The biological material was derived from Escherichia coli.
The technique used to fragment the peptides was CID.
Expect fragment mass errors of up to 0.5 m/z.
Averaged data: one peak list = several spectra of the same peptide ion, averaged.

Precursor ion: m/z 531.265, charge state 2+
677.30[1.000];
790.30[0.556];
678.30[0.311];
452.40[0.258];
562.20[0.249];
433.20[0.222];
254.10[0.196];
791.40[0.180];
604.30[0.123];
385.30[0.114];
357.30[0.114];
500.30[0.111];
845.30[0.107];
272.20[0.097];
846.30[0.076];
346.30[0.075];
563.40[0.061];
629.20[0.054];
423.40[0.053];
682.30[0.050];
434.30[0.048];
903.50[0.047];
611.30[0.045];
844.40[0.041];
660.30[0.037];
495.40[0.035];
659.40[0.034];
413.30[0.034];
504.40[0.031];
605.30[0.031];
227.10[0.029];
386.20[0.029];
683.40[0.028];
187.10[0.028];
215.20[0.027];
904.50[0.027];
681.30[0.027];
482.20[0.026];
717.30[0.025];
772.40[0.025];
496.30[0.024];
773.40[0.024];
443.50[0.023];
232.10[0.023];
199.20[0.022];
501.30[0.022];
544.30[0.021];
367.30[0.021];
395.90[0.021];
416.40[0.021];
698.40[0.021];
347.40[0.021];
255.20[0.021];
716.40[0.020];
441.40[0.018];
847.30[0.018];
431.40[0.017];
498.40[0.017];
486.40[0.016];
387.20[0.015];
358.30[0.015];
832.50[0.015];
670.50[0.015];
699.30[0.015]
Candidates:
* ASIIDESNGR (high)
Mods: none
Formula: C42H72N14O18
Explained intensity: 76%
Protein match: Glycogen phosphorylase (glgP, P0AC86)
Residues: 410-419
Organism: Escherichia coli
Peak assignments:
677.30[1.000] = y6;
790.30[0.556] = y7;
678.30[0.311] = y6 M+1;
452.40[0.258] = y8^2;
562.20[0.249] = y5;
433.20[0.222] = y4;
254.10[0.196] = b3-H2O;
791.40[0.180] = y7 M+1;
604.30[0.123] = unassigned;
385.30[0.114] = b4;
357.30[0.114] = a4;
500.30[0.111] = b5;
845.30[0.107] = unassigned;
272.20[0.097] = b3;
846.30[0.076] = unassigned;
346.30[0.075] = y3;
563.40[0.061] = unassigned;
629.20[0.054] = unassigned;
423.40[0.053] = unassigned;
682.30[0.050] = unassigned;
434.30[0.048] = y4 M+1;
903.50[0.047] = y8;
611.30[0.045] = b6-H2O;
844.40[0.041] = unassigned;
660.30[0.037] = y6-NH3;
495.40[0.035] = unassigned;
659.40[0.034] = unassigned;
413.30[0.034] = unassigned;
504.40[0.031] = unassigned;
605.30[0.031] = unassigned;
227.10[0.029] = unassigned;
386.20[0.029] = b4 M+1;
683.40[0.028] = unassigned;
187.10[0.028] = unassigned;
215.20[0.027] = y2-NH3;
904.50[0.027] = y8 M+1;
681.30[0.027] = unassigned;
482.20[0.026] = b5-H2O;
717.30[0.025] = unassigned;
772.40[0.025] = y7-H2O;
496.30[0.024] = unassigned;
773.40[0.024] = unassigned;
443.50[0.023] = unassigned;
232.10[0.023] = y2;
199.20[0.022] = unassigned;
501.30[0.022] = b5 M+1;
544.30[0.021] = y5-H2O;
367.30[0.021] = b4-H2O;
395.90[0.021] = unassigned;
416.40[0.021] = unassigned;
698.40[0.021] = b7-H2O;
347.40[0.021] = unassigned;
255.20[0.021] = unassigned;
716.40[0.020] = b7;
441.40[0.018] = unassigned;
847.30[0.018] = unassigned;
431.40[0.017] = unassigned;
498.40[0.017] = unassigned;
486.40[0.016] = unassigned;
387.20[0.015] = unassigned;
358.30[0.015] = unassigned;
832.50[0.015] = unassigned;
670.50[0.015] = unassigned;
699.30[0.015] = unassigned